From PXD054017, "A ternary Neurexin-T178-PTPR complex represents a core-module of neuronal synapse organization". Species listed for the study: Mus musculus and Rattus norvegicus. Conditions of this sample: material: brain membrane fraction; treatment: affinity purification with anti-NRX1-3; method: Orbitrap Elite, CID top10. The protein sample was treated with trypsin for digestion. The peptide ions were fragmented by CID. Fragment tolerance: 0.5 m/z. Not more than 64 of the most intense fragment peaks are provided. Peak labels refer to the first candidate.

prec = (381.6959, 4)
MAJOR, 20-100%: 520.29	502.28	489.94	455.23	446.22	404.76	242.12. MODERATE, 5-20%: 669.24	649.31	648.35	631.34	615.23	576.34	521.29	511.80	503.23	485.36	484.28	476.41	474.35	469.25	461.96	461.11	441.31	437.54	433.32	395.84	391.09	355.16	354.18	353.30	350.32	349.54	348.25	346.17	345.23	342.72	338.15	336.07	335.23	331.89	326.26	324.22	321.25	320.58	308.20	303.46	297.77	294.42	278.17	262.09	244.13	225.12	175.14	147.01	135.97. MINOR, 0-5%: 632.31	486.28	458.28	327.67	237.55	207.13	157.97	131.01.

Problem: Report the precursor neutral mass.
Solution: 1522.754 Da, calculated as (m/z − 1.00728) × 4.

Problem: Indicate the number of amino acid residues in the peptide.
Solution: It has 13 residues.

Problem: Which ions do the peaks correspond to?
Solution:
mz,ion
147.01,y1
244.13,y2
502.28,y4
615.23,y5
308.20,y5++
404.76,b7++
455.23,b8++
511.80,b9++
446.22,b8-H2O++
355.16,b3-NH3 or y3-H2O
135.97,Imm-Y
503.23,y4 isotope

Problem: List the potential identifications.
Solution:
- KKDEGSYTLEEPK (fairly high)

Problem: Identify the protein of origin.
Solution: Syndecan-3 (Sdc3, Q64519, Mus musculus), residues 413 to 425 (other genes whose proteins hold it: 1).

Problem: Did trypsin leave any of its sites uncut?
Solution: 2 missed, following K1 and K2.

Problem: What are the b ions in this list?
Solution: b7, b8 and b9.

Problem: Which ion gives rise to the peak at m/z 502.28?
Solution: Peak at m/z 502.28, assigned y4: the last 4 residues (EEPK), charge 1+.